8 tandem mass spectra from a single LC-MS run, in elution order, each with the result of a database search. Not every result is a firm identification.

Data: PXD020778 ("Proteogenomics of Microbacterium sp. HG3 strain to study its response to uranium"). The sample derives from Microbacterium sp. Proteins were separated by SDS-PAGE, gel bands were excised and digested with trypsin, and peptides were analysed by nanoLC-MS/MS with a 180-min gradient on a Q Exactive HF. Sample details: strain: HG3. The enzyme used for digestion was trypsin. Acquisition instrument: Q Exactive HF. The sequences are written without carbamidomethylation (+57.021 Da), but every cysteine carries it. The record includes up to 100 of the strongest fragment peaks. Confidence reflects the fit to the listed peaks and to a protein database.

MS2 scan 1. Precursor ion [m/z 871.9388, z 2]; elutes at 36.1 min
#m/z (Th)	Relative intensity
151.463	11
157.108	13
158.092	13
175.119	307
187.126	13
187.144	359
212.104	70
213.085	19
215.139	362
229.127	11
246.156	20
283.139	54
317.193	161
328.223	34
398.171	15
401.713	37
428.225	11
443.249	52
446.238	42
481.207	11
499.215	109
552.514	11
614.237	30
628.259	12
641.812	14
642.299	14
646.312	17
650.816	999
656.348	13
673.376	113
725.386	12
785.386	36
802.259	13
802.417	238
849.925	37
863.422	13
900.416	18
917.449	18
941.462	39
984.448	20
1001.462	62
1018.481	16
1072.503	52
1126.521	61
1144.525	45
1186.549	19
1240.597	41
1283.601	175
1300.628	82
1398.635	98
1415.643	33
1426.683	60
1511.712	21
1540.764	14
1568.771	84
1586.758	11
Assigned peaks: y1 +R 175.119, y2 +A 246.156, y3 +A 317.193, y4 +E 446.238, y6 +AR 673.376, y7 +E 802.417, y8 +D 917.449, y9 +T 1018.481, y12 +PNA 1300.628, y12²⁺ 650.816, y13 +D 1415.643, b2 +TL 215.139, b3 +I 328.223, b4 +D 443.249, b7 +PNA 725.386, b9 +TD 941.462, b13 1426.683, b15 +AA 1568.771, y1-H2O 157.108, y1-NH3 158.092, y2-NH3 229.127, y4-H2O 428.225, y6-NH3 656.348, y7-NH3 785.386, y8-NH3 900.416, y9-NH3 1001.462, y10-NH3 1072.503, y11-NH3 1186.549, y12-NH3 1283.601, y12-H2O²⁺ 641.812, y12-NH3²⁺ 642.299, y13-NH3 1398.635, y14-NH3 1511.712, a2 187.144, a15 1540.764, parent-NH3²⁺ 863.422, int. PN 212.104, int. PNA 283.139, int. DPNA 398.171, int. PNATD 499.215, int. PNATDE 628.259
Best hit: TLIDPNATDEAREAAR
ID confidence: 0.99
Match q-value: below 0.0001
Residues whose order the peaks leave open: T1-L2, P5-A7, A11-R12

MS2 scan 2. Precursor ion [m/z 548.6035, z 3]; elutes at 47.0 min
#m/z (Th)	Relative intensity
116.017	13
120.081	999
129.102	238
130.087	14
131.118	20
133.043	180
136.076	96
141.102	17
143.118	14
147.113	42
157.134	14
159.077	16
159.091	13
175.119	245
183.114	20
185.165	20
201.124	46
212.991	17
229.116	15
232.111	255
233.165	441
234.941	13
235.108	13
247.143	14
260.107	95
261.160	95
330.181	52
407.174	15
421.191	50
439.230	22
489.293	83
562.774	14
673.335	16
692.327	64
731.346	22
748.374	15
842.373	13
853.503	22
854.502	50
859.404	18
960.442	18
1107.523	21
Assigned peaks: y1 +R 175.119, y4 +SAR 489.293, y7 +SGD 748.374, y10²⁺ +FTQ 562.774, y12²⁺ +CV 692.327, b2 +FL 261.160, b3 +C 421.191, y7-NH3 731.346, y8-NH3 859.404, y9-NH3 960.442, y10-NH3 1107.523, a2 233.165, int. SA 159.077, int. CV-CO 232.111, int. VF 247.143, int. CV 260.107, int. CVF 407.174, immonium F 120.081, immonium C(cam) 133.043
Best hit: FLCVFTQSGDSARR
ID confidence: 0.90
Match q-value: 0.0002
Residues whose order the peaks leave open: F1-L2, F5-Q7, S8-D10, S11-R13

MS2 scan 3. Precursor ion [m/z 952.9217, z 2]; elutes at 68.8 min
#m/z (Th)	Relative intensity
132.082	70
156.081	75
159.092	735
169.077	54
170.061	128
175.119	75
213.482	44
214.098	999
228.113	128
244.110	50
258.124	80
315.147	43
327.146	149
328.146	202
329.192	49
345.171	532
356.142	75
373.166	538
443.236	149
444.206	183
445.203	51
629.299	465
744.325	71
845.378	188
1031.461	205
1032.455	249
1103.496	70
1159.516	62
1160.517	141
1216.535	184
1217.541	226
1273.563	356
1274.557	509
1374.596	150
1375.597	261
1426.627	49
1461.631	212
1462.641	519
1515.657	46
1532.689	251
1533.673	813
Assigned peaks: y1 +R 175.119, y3 +GP 329.192, y4 +N 443.236, y6 +GE 629.299, y7 +D 744.325, y8 +T 845.378, y9 +W 1031.461, y11 +GA 1159.516, y12 +G 1216.535, y13 +G 1273.563, y14 +T 1374.596, y15 +S 1461.631, y16 +A 1532.689, b2 +WW 373.166, b3 +A 444.206, y16-NH3 1515.657, a2 345.171, int. WA 258.124, int. GAW 315.147, immonium W 159.092, y12 isotope 1217.541, y13 isotope 1274.557
Best hit: WWASTGGGAWTDGENGPR
ID confidence: 0.99
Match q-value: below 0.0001
Residues whose order the peaks leave open: G8-A9, G13-E14, G16-P17

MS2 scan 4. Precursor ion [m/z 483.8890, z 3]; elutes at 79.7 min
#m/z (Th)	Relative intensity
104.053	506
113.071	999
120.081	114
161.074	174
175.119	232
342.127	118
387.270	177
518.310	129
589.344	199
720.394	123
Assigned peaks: y1 +R 175.119, y3 +IV 387.270, y4 +M 518.310, y5 +A 589.344, y6 +M 720.394, a2 161.074, int. PED 342.127, immonium M 104.053
Best hit: GMPEDEAMAMIVR
ID confidence: 0.90
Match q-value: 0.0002
Residues whose order the peaks leave open: G1-A7, I11-V12

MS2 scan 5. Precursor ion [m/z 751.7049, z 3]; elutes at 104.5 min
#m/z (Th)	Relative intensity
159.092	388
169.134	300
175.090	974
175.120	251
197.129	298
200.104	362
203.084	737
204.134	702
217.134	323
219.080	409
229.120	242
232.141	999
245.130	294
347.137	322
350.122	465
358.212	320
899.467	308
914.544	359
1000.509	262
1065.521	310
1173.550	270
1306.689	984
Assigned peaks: y2 +GK 204.134, y9 1065.521, y11 +LQ 1306.689, b2 +M[+15.9949]A 219.080, b3 +M 350.122
Best hit: M[+15.9949]AMAQLDAVLQDLRDYAQGK
ID confidence: 0.55
Competing matches: MAM[+15.9949]AQLDAVLQDLRDYAQGK (confidence 0.35)
The peaks do not settle the modification site.

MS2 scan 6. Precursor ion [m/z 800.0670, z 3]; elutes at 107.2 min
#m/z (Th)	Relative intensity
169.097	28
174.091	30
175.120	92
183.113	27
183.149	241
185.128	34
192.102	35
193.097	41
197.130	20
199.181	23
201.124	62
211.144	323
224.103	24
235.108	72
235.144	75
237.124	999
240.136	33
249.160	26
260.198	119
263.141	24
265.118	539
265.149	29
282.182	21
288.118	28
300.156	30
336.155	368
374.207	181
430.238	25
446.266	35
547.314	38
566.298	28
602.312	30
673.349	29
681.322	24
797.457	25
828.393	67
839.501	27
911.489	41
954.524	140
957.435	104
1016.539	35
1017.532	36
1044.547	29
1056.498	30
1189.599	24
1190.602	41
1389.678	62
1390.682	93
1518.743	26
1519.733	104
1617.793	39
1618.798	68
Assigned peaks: y1 +R 175.120, y4 +EYV 566.298, y5 +D 681.322, y6 +F 828.393, y7 +E 957.435, y8 +V 1056.498, b7 839.501, b8 +D 954.524
Best hit: ERVELLVDPGSFVEFDEYVR
ID confidence: 0.90
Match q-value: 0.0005
Residues whose order the peaks leave open: E1-V7, P9-F12, E17-V19
Further peaks fit a co-eluting peptide: TYAAPLYVEAEFMNHLTGEIK (3+, m/z 799.73): y2 260.198, b2 265.118, b3 336.155, y4 446.266, y5 547.314, y7 797.457, y14 1617.793

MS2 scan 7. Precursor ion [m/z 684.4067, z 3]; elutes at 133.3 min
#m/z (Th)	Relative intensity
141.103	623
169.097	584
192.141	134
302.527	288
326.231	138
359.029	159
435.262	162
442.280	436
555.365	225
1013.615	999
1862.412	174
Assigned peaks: y4 442.280, y5 +L 555.365, y9 1013.615, b4 435.262, int. PA-CO 141.103, int. PA 169.097
Best hit: [-17.0265]-QLLPALGSFKPTFLLAVPR
ID confidence: 0.60

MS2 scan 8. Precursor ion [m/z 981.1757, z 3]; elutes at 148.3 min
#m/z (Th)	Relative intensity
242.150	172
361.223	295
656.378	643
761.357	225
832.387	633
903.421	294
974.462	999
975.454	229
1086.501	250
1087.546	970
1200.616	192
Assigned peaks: y8 761.357, y9 +A 832.387, y10 +A 903.421, y11 +A 974.462, y12 +I 1087.546, y13 +L 1200.616, b3 +LAG 242.150, b7 656.378
Best hit: LAGFPGLPVDFEQIEQLIAAANAGDSAAR
ID confidence: 0.90
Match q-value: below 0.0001
Residues whose order the peaks leave open: L1-G3, F4-L7, P8-Q16, N22-R29